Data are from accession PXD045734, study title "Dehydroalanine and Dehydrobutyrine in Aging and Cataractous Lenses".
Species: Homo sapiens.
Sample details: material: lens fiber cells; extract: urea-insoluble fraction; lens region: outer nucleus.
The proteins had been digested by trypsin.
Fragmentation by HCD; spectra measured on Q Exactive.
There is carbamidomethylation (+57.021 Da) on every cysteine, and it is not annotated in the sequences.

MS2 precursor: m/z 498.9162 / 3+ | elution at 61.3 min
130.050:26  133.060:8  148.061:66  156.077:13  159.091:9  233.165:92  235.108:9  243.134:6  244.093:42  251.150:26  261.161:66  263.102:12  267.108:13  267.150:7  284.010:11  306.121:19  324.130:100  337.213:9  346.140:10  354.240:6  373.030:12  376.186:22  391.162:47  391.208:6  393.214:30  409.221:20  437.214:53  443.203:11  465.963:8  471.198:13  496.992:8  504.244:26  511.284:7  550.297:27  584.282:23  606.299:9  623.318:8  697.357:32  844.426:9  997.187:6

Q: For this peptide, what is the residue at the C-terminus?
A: Glutamate, E.

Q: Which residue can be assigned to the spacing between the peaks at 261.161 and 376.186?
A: The interval measures 115.025 and matches aspartate (D), residue mass 115.027.

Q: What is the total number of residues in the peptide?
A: It has 12 residues.

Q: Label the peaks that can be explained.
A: y1-18 (130.050) | y1 (148.061) | a2 (233.165) | y2-18 (243.134) | b2 (261.161) | int. GEH-18 (306.121) | int. GEH (324.130) | b3 (376.186) | int. FDQ (391.162) | int. GEHL (437.214) | int. FGEH (471.198) | b4 (504.244) | y4 (511.284) | y6 (697.357) | y7 (844.426)

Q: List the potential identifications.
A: LFDQFFGEHLLE - 99%

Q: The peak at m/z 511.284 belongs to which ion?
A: Assignment for m/z 511.284: y4, i.e. the last 4 residues (HLLE), charge 1+.

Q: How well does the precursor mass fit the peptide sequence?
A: Since the calculated m/z is 498.9136, the error works out to +5.1 ppm.

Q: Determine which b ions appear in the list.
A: b2, b3 and b4.

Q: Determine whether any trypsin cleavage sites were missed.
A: Zero missed sites.